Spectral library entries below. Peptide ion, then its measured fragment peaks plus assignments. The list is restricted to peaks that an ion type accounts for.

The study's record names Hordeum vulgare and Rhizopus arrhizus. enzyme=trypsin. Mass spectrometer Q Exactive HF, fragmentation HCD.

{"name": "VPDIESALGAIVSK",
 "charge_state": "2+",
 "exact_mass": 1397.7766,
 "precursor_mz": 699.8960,
 "ions": [[129.102,824,"y1-18"],[130.086,594,"y1-17"],[147.113,538,"y1"],[169.133,427,"a2"],[197.129,575,"b2"],[234.145,655,"y2"],[312.155,1000,"b3"],[326.169,800,"internal-PDI"],[333.214,571,"y3"],[446.295,436,"y4"],[574.360,616,"y6"],[974.547,681,"y10"]]}
Assignment confidence: secure

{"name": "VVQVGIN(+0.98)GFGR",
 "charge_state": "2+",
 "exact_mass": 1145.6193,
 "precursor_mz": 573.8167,
 "ions": [[84.045,363,"immonium Q-17"],[86.097,1000,"immonium L/I"],[101.071,675,"immonium Q"],[120.081,214,"immonium F"],[171.149,661,"a2"],[199.143,380,"b2"],[200.139,296,"internal-VQ-28"],[228.134,317,"internal-VQ"],[327.202,466,"b3"],[436.228,796,"y4"],[551.257,615,"y5"],[664.335,118,"y6"],[721.360,861,"y7"],[820.430,322,"y8"],[931.458,116,"y9-17"],[948.484,113,"y9"]]}
Assignment confidence: secure